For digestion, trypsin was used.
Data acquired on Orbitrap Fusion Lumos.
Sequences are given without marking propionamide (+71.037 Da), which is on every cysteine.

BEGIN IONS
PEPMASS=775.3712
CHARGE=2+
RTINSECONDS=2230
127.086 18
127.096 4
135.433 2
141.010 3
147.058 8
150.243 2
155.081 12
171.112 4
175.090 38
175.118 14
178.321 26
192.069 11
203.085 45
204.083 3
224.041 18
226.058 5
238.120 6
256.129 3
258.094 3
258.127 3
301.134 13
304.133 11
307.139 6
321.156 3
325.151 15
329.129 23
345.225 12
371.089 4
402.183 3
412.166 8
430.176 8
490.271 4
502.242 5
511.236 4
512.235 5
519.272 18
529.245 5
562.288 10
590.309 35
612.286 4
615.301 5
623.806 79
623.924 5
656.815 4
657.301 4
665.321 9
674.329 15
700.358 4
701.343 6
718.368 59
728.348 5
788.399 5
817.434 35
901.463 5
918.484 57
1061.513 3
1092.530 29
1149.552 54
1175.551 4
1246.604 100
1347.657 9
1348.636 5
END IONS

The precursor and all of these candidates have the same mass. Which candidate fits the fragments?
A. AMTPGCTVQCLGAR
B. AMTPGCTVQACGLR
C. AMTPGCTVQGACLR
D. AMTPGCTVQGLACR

Which one? B, AMTPGCTVQACGLR.

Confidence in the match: 99%
Fragment annotation:
1246.604: y11
623.806: y11^2
718.368: y6
918.484: y8
1149.552: y10
203.085: b2
175.090: a2
590.309: y5
817.434: y7
1092.530: y9
329.129: int(PGC)
519.272: y4
127.086: int(PG-CO)
674.329: y12^2
175.118: y1
345.225: y3
155.081: int(PG)
304.133: b3
665.321: y12-H2O^2
1347.657: y12
430.176: int(TPGC)
238.120: int(TPG-H2O)
701.343: y6-NH3
529.245: int(PGCTV)
502.242: y4-NH3
901.463: y8-NH3
657.301: int(PGCTVQ)
171.112: int(GL)
256.129: int(TPG)